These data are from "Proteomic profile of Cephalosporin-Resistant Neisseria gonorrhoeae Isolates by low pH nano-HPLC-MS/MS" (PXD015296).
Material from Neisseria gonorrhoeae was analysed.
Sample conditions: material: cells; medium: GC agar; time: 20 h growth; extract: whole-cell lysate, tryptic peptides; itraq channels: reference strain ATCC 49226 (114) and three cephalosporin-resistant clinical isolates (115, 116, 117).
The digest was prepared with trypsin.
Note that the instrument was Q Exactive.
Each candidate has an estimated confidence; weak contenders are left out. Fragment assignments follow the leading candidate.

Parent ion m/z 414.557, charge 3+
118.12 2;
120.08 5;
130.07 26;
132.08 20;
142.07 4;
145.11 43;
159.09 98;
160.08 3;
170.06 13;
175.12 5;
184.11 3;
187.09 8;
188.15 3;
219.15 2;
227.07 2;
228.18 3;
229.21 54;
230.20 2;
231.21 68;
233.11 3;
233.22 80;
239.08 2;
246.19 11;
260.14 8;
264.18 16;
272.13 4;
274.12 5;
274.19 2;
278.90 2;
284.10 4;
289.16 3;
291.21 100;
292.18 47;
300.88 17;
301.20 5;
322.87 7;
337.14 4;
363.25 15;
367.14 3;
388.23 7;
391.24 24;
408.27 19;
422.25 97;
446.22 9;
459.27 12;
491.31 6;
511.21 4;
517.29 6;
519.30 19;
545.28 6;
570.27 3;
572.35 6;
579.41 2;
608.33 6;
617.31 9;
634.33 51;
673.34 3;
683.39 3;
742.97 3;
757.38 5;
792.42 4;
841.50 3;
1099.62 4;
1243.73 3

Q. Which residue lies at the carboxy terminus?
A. K = lysine.

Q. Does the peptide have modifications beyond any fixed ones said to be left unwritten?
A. Yes, list an iTRAQ 4-plex tag on the N-terminus and an iTRAQ 4-plex tag on K7.

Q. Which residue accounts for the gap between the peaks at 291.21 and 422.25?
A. The spacing comes out at 131.04. That corresponds to methionine (M), residue mass 131.04.

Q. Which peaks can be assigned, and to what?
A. {"y1": 291.21, "y2": 422.25, "y3": 608.33, "b1": 292.18, "b2": 391.24, "b3": 519.30, "b4": 634.33, "y1-NH3": 274.19, "b4-NH3": 617.31, "a1": 264.18, "a2": 363.25, "a3": 491.31, "imm. F": 120.08, "imm. W": 159.09, "cleaved tag": 145.11}

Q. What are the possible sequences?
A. [iTRAQ4plex]-FVQDWMK[iTRAQ4plex]
Probability correct: 99%
Alternative assignments: -

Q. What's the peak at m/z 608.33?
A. Identity of m/z 608.33: y3 - the last 3 residues (WMK), charge 1+.

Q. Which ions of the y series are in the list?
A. y1, y2 and y3.